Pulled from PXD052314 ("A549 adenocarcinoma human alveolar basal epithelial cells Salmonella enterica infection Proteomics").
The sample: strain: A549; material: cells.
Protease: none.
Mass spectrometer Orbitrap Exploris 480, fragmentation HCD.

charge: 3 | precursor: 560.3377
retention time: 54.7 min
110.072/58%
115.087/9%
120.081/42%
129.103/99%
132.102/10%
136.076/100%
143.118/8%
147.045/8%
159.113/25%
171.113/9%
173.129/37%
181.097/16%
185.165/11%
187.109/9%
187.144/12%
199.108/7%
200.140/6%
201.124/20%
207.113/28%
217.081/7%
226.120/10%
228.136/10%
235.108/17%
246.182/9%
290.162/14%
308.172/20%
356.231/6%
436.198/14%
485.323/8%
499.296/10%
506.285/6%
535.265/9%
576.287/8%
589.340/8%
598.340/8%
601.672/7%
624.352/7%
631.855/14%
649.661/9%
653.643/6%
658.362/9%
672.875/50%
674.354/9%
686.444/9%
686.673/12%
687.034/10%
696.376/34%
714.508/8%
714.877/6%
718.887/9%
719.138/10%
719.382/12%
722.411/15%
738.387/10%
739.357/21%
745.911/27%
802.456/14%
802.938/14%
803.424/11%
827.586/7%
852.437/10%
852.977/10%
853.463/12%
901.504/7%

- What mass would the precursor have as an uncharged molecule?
  The neutral mass is 1677.991 Da, from (m/z − 1.00728) × 3.

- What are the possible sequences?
  GLHPGNYLIIKQVKV
P(correct): 99%
Close rivals: none

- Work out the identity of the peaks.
  m/z 110.072: immonium H
m/z 136.076: immonium Y
m/z 143.118: a2
m/z 171.113: b2
m/z 173.129: y3²⁺
m/z 246.182: y2
m/z 290.162: b3-H2O
m/z 308.172: b3
m/z 356.231: internal-KQV
m/z 576.287: b6
m/z 658.362: internal-PGNYLI
m/z 739.357: b7
m/z 852.437: b8

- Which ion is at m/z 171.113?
  m/z 171.113 = b2; the first 2 residues (GL), charge 1+.

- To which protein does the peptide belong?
  E3 ubiquitin-protein ligase RNF135 (RNF135, Q8IUD6, Homo sapiens), residues 418 to 432.

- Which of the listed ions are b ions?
  b2, b3, b6, b7 and b8.

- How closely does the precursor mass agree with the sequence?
  The m/z should be 560.3383 in theory, so the error is -1.0 ppm.